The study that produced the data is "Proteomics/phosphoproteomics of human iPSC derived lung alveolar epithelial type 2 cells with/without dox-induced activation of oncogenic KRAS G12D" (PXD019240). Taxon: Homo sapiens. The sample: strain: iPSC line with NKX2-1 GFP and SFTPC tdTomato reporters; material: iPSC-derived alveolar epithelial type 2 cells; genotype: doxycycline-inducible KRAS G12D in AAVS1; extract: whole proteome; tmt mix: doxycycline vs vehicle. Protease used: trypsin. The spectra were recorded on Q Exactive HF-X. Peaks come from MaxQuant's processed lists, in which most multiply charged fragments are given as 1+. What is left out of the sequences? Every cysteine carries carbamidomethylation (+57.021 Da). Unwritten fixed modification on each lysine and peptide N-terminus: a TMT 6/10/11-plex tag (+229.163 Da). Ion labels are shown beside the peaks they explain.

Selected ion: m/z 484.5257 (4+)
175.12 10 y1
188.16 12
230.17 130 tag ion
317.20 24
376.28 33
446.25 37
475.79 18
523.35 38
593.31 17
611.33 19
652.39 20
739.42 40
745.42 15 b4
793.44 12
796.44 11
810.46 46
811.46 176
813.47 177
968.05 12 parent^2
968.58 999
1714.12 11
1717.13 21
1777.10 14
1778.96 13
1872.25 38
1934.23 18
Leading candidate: RPFDSGLKTEGNR
Match probability: 60%
Precursor neutral mass: 1934.074 Da